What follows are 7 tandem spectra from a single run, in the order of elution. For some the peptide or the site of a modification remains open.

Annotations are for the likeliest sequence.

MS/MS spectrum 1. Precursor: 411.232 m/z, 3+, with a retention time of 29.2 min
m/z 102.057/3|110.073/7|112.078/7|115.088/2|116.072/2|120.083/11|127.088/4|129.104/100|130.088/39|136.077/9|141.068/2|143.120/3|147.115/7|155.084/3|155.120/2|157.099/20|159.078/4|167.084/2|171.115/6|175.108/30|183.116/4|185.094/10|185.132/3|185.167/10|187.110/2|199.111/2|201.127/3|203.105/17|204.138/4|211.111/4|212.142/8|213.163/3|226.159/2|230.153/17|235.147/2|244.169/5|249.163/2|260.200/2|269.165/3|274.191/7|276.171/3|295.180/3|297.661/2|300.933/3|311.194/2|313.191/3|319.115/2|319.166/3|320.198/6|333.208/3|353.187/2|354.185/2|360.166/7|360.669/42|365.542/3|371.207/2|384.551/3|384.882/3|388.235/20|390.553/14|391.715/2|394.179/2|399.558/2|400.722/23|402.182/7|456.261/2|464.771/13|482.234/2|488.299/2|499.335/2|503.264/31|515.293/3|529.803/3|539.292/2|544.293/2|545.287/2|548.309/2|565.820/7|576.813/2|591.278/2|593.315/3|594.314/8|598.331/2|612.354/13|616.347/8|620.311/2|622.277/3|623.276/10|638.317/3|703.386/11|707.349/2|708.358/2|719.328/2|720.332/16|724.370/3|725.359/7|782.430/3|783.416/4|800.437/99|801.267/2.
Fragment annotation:
y2 +VR	274.191
y3 +N	388.235
y4 +N[Deamidated]	503.264
y5 +L	616.347
y6 +S	703.386
y7 +P	800.437
y7^2	400.722
y8^2 +K	464.771
y9^2 +T	515.293
y10^2 +T	565.820
b2 +TT	203.105
y3-17	371.207
y7-18	782.430
y7-17	783.416
y7-18^2	391.715
y8-17^2	456.261
b2-18	185.094
b6-18	598.331
a2	175.108
int(KPS-18)	295.180
int(KPS)	313.191
Best match: TTTKPSLN[Deamidated]NVR
How sure: secure, 99%

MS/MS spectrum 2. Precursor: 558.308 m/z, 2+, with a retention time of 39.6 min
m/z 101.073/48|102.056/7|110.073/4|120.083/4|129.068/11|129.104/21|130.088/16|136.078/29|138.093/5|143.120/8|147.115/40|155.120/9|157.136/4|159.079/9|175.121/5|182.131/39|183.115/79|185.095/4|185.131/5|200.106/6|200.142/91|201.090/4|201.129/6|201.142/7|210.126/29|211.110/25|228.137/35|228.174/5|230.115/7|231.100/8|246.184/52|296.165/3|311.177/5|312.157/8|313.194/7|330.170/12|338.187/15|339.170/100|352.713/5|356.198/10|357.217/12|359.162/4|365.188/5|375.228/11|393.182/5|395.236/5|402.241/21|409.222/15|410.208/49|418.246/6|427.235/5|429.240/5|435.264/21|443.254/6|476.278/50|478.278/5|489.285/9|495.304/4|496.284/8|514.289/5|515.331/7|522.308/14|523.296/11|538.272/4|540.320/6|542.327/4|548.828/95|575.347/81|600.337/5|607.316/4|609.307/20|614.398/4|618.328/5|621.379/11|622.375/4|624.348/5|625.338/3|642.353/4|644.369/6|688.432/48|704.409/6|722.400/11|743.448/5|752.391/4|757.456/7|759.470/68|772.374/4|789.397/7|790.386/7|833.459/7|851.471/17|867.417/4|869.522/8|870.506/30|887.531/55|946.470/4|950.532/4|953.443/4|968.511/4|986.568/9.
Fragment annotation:
y1 +K	147.115
y4 +PAS	402.241
y5 +I	515.331
y6 +E	644.369
y7 +I	757.456
b2 +TG	159.079
b3 +A	230.115
b4 +E	359.162
y1-18	129.104
y1-17	130.088
imm. E	102.056
Best match: TGAEIEIPASK
How sure: favoured, 80%

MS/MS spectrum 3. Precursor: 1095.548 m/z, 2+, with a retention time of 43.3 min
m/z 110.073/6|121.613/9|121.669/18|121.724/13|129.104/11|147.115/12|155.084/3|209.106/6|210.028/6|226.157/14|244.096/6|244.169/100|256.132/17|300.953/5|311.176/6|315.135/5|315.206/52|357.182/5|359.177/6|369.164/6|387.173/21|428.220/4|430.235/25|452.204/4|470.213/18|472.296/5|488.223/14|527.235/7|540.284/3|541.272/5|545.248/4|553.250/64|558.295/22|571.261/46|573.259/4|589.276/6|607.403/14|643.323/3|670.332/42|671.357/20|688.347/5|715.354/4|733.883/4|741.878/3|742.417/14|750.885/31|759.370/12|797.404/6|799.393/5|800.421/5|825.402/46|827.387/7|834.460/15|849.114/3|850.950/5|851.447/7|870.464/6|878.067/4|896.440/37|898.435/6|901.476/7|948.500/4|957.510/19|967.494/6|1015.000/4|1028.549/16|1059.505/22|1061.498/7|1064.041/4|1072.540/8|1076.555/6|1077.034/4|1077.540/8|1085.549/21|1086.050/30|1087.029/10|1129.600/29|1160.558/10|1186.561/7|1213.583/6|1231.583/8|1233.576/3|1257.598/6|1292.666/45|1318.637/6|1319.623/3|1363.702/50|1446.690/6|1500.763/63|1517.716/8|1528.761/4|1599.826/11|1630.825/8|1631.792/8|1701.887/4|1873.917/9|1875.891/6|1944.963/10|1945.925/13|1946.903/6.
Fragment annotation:
y1 +K	147.115
y2 +P	244.169
y3 +A	315.206
y4 +D	430.235
y5 +Q	558.295
y7 +AL	742.417
y9 +SQ	957.510
y10 +A	1028.549
y11 +T	1129.600
y12 +Y	1292.666
y13 +A	1363.702
y14 +H	1500.763
y14^2	750.885
y15 +V	1599.826
y15^2	800.421
y16^2 +T	850.950
y17^2 +T	901.476
b8	827.387
b12	1233.576
b18	1875.891
b19 +A	1946.903
y1-18	129.104
y2-18	226.157
y5-18	540.284
y5-17	541.272
y14-18^2	741.878
p-17^2	1087.029
int(HA)	209.106
int(QD)	244.096
int(QDA)	315.135
int(LQD)	357.182
int(ALQD)	428.220
imm. H	110.073
y16^2 13C	851.447
Best match: [Formyl]-AGTMTTVHAYTASQALQDAPK
How sure: uncertain, 40%
Close rivals: AGT[Formyl]MTTVHAYTASQALQDAPK (uncertain, 40%); AGTMT[Formyl]TVHAYTASQALQDAPK (outside chance, 5%)
The peaks do not settle the modification site.

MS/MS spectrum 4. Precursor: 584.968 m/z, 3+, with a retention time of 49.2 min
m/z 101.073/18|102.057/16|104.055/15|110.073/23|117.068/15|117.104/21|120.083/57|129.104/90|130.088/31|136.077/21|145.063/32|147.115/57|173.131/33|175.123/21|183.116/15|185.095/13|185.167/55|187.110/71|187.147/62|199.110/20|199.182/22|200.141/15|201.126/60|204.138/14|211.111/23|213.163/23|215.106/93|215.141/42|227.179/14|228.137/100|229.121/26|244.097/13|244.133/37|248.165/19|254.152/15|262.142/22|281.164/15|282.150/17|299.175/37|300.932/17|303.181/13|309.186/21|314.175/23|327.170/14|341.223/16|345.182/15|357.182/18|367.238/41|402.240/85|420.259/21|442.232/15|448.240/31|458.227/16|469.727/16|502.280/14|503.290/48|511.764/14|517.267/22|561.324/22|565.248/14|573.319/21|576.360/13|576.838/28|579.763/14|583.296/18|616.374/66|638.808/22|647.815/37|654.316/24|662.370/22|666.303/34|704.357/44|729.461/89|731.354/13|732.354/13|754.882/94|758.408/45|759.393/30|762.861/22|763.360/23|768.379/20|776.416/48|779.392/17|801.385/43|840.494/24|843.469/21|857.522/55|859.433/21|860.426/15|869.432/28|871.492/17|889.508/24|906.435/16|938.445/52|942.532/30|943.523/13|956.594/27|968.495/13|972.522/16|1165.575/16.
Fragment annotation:
y1 +K	147.115
y2 +D	262.142
y6	654.316
y7 +F	801.385
y8 +H	938.445
y8^2	469.727
y10 +NI	1165.575
y10^2	583.296
y11^2 +E	647.815
y12^2 +L	704.357
y13^2 +T	754.882
b2 +SG	145.063
b3 +V	244.133
b4 +T	345.182
y1-18	129.104
y1-17	130.088
y9-18^2	517.267
y11-18^2	638.808
b4-18	327.170
a2	117.068
int(LEN)	357.182
int(TLEN)	458.227
imm. E	102.057
imm. H	110.073
imm. F	120.083
imm. Y	136.077
Best match: SGVTLENIHFGYTADK with an M+1 precursor
How sure: secure, 99%

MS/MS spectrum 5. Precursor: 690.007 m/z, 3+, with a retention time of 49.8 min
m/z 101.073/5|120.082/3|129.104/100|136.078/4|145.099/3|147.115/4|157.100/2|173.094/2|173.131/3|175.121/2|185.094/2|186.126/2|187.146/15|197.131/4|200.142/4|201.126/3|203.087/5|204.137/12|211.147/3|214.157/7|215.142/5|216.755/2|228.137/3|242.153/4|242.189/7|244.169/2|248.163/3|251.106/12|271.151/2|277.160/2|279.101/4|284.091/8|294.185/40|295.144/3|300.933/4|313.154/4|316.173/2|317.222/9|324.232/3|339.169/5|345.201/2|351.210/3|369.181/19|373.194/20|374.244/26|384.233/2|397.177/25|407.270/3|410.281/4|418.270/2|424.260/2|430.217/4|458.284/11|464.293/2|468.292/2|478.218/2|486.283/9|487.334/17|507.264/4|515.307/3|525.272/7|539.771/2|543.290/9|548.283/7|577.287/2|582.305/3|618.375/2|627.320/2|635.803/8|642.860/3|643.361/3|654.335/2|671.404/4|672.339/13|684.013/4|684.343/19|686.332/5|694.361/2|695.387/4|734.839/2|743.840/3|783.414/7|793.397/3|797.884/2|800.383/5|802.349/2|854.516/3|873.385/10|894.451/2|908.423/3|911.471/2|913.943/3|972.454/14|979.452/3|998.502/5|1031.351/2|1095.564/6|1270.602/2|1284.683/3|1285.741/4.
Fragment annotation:
y1 +K	147.115
y2 +F	294.185
y3 +G	351.210
y5 +FE	627.320
y6 +G	684.343
y7 +V	783.414
y8 +Q	911.471
y9 +S	998.502
y10 +P	1095.564
y10^2	548.283
b2 +DY	279.101
b7	802.349
b8 +A	873.385
b9 +V	972.454
y1-18	129.104
y2-17	277.160
y8-17	894.451
y10-17^2	539.771
a2	251.106
int(GAV)	228.137
int(PSQ-18)	295.144
int(PSQ)	313.154
imm. Q	101.073
imm. F	120.082
imm. Y	136.078
Best match: DYIESHGAVPSQVGFEGFK with an M+1 precursor
How sure: secure, 99%

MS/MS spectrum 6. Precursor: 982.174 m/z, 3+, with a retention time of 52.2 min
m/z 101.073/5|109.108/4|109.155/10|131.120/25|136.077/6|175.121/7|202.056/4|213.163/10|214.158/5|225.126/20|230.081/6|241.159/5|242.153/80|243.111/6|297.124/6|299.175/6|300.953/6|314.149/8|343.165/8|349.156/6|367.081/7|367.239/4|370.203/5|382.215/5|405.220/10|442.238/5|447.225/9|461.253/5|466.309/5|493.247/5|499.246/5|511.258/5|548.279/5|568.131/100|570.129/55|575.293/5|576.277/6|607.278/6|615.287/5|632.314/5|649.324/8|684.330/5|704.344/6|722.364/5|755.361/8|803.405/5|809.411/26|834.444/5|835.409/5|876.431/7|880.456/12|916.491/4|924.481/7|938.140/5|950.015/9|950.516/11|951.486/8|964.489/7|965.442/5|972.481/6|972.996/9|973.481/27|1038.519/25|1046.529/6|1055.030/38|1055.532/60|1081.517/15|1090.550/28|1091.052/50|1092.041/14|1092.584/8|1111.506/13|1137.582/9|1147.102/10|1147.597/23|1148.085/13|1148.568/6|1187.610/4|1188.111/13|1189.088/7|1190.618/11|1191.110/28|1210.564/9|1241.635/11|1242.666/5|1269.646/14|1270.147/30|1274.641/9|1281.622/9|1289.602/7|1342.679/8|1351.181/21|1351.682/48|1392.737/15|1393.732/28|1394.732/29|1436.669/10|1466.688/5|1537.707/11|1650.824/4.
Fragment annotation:
y1 +R	175.121
y4 +QTG	461.253
y7 +PNH	809.411
y8 +A	880.456
y9 +A	951.486
y10 +S	1038.519
y11 +V	1137.582
y12 +H	1274.641
y17^2	876.431
y20^2 +FPI	1055.030
y21^2 +A	1090.550
y22^2 +L	1147.102
y23^2 +S	1190.618
y25^2 +GT	1269.646
y26^2 +Y	1351.181
b2 +IQ	242.153
b3 +Y	405.220
b8	834.444
b24^2	1241.635
y10-17^2	511.258
y19-18^2	972.481
y19-17^2	972.996
y20-17^2	1046.529
y26-17^2	1342.679
b2-17	225.126
b6-18	632.314
b9-17	964.489
b16-18	1650.824
a2	214.158
int(QYG)	349.156
imm. Q	101.073
imm. Y	136.077
y20^2 13C	1055.532
y21^2 13C	1091.052
y22^2 13C	1147.597
y23^2 13C	1191.110
y25^2 13C	1270.147
y26^2 13C	1351.682
Best match: IQYGTSLAFPISSMTAHVSAAPNHQTGR with an M+2 precursor
How sure: secure, 99%

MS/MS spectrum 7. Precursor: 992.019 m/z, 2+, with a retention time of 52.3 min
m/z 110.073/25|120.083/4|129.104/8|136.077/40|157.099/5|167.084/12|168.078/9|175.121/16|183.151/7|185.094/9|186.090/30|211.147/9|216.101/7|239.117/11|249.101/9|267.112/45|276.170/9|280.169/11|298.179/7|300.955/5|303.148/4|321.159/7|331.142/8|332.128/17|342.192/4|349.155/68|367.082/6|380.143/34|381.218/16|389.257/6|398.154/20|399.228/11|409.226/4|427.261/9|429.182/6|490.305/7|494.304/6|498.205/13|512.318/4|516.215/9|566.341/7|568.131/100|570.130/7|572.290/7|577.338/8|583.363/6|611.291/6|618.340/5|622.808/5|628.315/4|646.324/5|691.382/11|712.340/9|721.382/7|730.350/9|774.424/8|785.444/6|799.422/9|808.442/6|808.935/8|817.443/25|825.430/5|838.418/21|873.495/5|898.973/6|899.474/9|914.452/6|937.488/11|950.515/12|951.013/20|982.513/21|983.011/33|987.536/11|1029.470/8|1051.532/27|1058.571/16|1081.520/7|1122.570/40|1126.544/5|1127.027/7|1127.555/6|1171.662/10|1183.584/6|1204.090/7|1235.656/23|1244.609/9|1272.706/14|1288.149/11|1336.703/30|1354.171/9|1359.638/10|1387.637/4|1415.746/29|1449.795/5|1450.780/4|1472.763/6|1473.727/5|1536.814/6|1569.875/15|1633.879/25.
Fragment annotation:
y1 +R	175.121
y2 +T	276.170
y3 +L	389.257
y4 +T	490.305
y5 +S	577.338
y6 +N	691.382
y7 +M[Oxidation]	838.418
y8 +V	937.488
y9 +N	1051.532
y10 +A	1122.570
y11 +L	1235.656
y12 +T	1336.703
y13 +L	1449.795
y14 +S	1536.814
y15 +P	1633.879
y15^2	817.443
y16^2 +Y	898.973
b2 +QG	186.090
b3 +Y	349.155
b6 +PSL	646.324
y7-64	774.424
y8-64	873.495
y9-64	987.536
y10-64	1058.571
y11-64	1171.662
y12-64	1272.706
y15-64	1569.875
y15-64^2	785.444
y15-18^2	808.442
y15-17^2	808.935
b2-18	168.078
b3-18	331.142
b3-17	332.128
b4-17	429.182
b5-17	516.215
b6-18	628.315
b7-17	730.350
a3	321.159
p-18^2	982.513
p-17^2	983.011
int(PS-28)	157.099
int(PS-18)	167.084
int(PS)	185.094
int(PSL-18)	280.169
int(PSL)	298.179
int(PSLT)	399.228
imm. Y	136.077
y16^2 13C	899.474
Best match: QGYPSLTLANVM[Oxidation]NSTLTR with an M+1 precursor
How sure: secure, 99%

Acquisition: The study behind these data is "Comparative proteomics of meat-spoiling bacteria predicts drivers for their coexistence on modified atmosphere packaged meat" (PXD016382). Digestion of the proteins employed trypsin. Peptides were fragmented with HCD and the spectra were recorded on Q Exactive HF-X.